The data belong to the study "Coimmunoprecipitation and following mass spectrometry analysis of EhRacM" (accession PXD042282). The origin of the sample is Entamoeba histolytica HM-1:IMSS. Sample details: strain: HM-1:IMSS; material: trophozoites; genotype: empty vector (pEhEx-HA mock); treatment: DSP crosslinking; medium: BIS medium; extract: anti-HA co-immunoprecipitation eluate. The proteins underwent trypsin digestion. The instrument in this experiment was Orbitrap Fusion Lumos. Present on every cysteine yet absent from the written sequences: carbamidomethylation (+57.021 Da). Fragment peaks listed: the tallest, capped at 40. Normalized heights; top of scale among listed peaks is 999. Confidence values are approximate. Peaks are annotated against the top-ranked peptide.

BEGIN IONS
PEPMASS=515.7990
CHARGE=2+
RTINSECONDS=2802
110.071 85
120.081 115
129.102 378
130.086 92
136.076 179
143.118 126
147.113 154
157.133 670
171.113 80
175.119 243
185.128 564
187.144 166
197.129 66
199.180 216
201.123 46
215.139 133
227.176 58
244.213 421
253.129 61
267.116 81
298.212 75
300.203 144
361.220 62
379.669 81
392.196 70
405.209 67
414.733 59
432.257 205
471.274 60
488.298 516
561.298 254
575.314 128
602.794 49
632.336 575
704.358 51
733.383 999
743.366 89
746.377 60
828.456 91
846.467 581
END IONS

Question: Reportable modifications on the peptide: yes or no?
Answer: Negative.

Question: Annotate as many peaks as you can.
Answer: 157.133 -> a2, 175.119 -> y1, 185.128 -> b2, 187.144 -> int LT-CO, 197.129 -> int LT-H2O, 199.180 -> int LL-CO, 215.139 -> int LT, 227.176 -> int LL, 298.212 -> b3, 361.220 -> y3, 414.733 -> y8-H2O++, 432.257 -> y4, 471.274 -> y9-H2O++, 561.298 -> y5, 632.336 -> y6, 733.383 -> y7, 828.456 -> y8-H2O, 846.467 -> y8

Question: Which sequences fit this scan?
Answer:
1. ALLTAEASVR, probability 99%

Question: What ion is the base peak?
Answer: m/z 733.383 is due to y7, that is, the last 7 residues (TAEASVR), charge 1+.

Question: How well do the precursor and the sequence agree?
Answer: The calculated m/z equals 515.7982; accordingly, the error equals +1.5 ppm.

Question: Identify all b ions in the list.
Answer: b2 and b3.